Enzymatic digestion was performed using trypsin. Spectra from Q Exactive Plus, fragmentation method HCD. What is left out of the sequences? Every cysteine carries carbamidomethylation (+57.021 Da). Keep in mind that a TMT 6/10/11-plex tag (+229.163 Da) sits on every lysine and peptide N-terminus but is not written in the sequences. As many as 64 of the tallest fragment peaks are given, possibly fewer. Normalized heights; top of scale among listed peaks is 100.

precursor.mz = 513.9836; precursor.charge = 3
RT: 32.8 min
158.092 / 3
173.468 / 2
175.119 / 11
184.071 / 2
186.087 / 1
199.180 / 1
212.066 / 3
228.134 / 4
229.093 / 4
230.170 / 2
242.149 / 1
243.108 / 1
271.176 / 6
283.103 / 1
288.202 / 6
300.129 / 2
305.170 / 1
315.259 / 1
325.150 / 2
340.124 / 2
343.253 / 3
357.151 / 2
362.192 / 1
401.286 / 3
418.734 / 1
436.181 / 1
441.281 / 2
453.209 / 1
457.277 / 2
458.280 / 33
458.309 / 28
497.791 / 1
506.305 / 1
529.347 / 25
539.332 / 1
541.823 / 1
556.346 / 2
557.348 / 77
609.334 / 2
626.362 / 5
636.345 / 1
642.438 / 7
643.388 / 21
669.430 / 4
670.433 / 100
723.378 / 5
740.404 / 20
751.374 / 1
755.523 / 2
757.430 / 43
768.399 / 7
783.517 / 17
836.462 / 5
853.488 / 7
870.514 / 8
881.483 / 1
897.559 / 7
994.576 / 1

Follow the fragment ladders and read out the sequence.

At charge 3+, a precursor m/z of 513.9836 gives a neutral mass of 1538.929 Da.

y ladder (C-terminus first), start = water + proton (19.018):
y1 175.119: +156.101 = R
y2 288.202: +113.083 = L/I
y3 401.286: +113.084 = L/I
y4 458.309: +57.023 = G
y5 529.347: +71.038 = A
y6 643.388: +114.041 = N
y7 757.430: +114.042 = N
y8 870.514: +113.084 = L/I
The gap from the last y ion to the whole peptide (MH+) is 669.42, which corresponds to a stretch that the mass alone does not identify

b series, N-terminal residue first, counted from a proton (1.007):
b1 343.253: +342.246 = L/I with the terminal +229.16
b2 458.280: +115.027 = D
b3 557.348: +99.068 = V
b4 670.433: +113.085 = L/I
b5 783.517: +113.084 = L/I
b6 897.559: +114.042 = N

Match: IDVLINNAGILR, calculated mass 1538.935 Da. Note that the steps do not separate L from I.

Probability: 99%
Peak assignments: 158.09 (y1-NH3); 175.12 (y1); 186.09 (int(NA)); 228.13 (int(IN)); 229.09 (int(NN)); 230.17 (tag ion); 242.15 (int(AGI)); 243.11 (int(NAG)); 271.18 (y2-NH3); 288.20 (y2); 300.13 (int(NNA)); 315.26 (a1); 343.25 (b1); 357.15 (int(NNAG)); 401.29 (y3); 441.28 (y4-NH3); 458.28 (b2); 458.31 (y4); 529.35 (y5); 557.35 (b3); 626.36 (y6-NH3); 642.44 (a4); 643.39 (y6); 670.43 (b4); 740.40 (y7-NH3); 755.52 (a5); 757.43 (y7); 783.52 (b5); 853.49 (y8-NH3); 870.51 (y8); 897.56 (b6); 994.58 (b7-NH3)